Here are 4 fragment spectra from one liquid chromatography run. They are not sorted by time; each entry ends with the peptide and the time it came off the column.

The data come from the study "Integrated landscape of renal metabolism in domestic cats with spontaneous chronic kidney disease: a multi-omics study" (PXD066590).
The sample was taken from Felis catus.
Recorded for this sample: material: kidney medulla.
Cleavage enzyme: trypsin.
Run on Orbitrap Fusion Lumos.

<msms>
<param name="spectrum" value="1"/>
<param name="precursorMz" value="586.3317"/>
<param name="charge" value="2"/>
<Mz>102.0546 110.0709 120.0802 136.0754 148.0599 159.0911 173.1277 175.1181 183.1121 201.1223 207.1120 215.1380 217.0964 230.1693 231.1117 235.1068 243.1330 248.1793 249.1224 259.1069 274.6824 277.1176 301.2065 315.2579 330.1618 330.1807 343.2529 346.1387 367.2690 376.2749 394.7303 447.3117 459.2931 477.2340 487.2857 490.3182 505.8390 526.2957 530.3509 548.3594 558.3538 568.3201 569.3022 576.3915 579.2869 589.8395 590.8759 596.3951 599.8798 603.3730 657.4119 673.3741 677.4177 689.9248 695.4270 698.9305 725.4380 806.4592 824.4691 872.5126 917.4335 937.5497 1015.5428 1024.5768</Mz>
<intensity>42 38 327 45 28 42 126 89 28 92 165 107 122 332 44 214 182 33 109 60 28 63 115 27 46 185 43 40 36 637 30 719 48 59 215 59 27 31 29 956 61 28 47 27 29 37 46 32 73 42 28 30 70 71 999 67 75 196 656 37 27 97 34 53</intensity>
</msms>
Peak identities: 376.27: y1 +K(+229.16); 447.31: y2 +A; 548.36: y3 +T; 695.43: y4 +F; 824.47: y5 +E; 937.55: y6 +I; 1024.58: y7 +S; 235.11: b2 +FS; 477.23: b4 +IE; 530.35: y3-H2O; 677.42: y4-H2O; 806.46: y5-H2O; 217.10: b2-H2O; 330.18: b3-H2O; 207.11: a2; 173.13: internal SI-CO; 183.11: internal SI-H2O; 201.12: internal SI; 215.14: internal IE-CO; 231.11: internal FT-H2O; 243.13: internal IE; 249.12: internal FT; 259.11: internal EF-H2O; 277.12: internal EF; 102.05: imm. E; 120.08: imm. F; 230.17: intact tag
Peptide call: FSIEFTAK(+229.16)
Confidence: 99%
Lower-ranked matches: none
Eluted at 91.4 min

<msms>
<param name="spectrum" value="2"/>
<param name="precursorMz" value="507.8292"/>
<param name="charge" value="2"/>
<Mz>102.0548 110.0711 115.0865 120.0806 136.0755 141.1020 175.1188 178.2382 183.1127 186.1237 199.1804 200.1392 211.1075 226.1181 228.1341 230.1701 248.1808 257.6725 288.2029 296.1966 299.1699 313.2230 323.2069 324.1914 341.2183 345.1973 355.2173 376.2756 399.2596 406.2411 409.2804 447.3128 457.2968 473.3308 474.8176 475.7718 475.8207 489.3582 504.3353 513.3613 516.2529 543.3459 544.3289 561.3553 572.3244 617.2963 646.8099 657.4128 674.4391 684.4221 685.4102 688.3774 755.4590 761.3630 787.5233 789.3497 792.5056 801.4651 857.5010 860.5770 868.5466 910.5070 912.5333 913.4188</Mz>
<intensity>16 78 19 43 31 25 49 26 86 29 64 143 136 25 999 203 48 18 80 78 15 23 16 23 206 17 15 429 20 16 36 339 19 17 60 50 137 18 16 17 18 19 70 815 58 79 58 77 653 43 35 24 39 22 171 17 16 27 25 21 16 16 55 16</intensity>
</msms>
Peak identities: 376.28: y1 +K(+229.16); 447.31: y2 +A; 561.36: y3 +N; 674.44: y4 +L; 787.52: y5 +I; 228.13: b2 +LN; 341.22: b3 +I; 543.35: y3-H2O; 544.33: y3-NH3; 657.41: y4-NH3; 211.11: b2-NH3; 323.21: b3-H2O; 324.19: b3-NH3; 200.14: a2; 313.22: a3; 299.17: internal LNA; 230.17: intact tag
Peptide call: LNILNAK(+229.16)
Confidence: 99%
Lower-ranked matches: none
Eluted at 47.1 min

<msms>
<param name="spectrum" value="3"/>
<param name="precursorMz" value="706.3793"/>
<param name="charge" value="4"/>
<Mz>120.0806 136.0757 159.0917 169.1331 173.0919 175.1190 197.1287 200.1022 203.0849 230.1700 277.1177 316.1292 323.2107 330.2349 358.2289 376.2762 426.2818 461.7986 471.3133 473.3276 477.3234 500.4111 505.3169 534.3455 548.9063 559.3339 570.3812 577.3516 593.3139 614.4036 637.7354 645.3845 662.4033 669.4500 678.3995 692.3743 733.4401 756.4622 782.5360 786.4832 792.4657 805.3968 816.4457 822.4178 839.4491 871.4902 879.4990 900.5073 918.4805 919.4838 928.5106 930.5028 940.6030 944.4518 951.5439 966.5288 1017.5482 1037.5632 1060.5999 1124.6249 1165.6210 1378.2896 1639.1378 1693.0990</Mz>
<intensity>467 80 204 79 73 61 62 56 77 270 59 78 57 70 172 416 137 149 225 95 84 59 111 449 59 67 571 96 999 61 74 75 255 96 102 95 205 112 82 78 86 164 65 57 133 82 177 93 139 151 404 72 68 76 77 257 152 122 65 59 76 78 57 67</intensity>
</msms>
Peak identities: 376.28: y1 +K(+229.16); 477.32: y2 +T; 534.35: y3 +G; 662.40: y4 +Q; 733.44: y5 +A; 951.54: y7 +AF; 358.23: b1 +(+229.16)-Q; 471.31: b2 +I; 570.38: b3 +V; 756.46: b4 +W; 871.49: b5 +N(+0.98); 928.51: b6 +G; 1124.62: b8 +PV; 330.23: a1; 169.13: internal PV-CO; 197.13: internal PV; 200.10: internal AQ; 277.12: internal FE; 316.13: internal EW; 120.08: imm. F; 159.09: imm. W; 230.17: intact tag
Peptide call: (+229.16)-QIVWN(+0.98)GPVGVFEWEAFAQGTK(+229.16)
Confidence: 99%
Lower-ranked matches: none
Eluted at 160.3 min

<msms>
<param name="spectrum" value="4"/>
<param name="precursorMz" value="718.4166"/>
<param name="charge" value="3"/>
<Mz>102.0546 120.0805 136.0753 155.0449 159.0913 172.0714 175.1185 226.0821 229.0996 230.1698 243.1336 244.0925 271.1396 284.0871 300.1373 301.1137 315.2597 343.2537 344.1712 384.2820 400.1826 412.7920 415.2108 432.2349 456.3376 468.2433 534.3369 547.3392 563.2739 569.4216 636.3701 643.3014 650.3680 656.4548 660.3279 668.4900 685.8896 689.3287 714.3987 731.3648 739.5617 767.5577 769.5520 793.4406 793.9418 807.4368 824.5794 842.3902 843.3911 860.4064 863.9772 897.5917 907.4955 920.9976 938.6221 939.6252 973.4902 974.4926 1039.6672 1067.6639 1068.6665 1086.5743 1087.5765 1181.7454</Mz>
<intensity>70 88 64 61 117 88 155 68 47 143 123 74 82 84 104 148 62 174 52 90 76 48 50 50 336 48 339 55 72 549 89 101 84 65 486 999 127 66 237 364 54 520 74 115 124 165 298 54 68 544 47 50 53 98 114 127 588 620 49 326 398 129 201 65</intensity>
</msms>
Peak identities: 175.12: y1 +R; 432.23: y3 +AW; 563.27: y4 +M; 660.33: y5 +P; 731.36: y6 +A; 860.41: y7 +E; 973.49: y8 +I; 1086.57: y9 +I; 343.25: b1 +(+229.16)-I; 456.34: b2 +L; 569.42: b3 +I; 668.49: b4 +V; 767.56: b5 +V; 824.58: b6 +G; 938.62: b7 +N; 1067.66: b8 +E; 344.17: y2-NH3; 415.21: y3-NH3; 643.30: y5-NH3; 842.39: y7-H2O; 315.26: a1; 739.56: a5; 1039.67: a8; 172.07: internal GN; 226.08: internal NE-H2O; 229.10: internal PM; 243.13: internal EI; 244.09: internal NE; 271.14: internal VGN; 300.14: internal APM; 301.11: internal GNE; 400.18: internal VGNE; 102.05: imm. E; 159.09: imm. W; 230.17: intact tag; 939.63: b7 13C; 974.49: y8 13C; 1068.67: b8 13C
Peptide call: (+229.16)-ILIVVGNEIIEAPMAWR
Confidence: 99%
Lower-ranked matches: none
Eluted at 160.8 min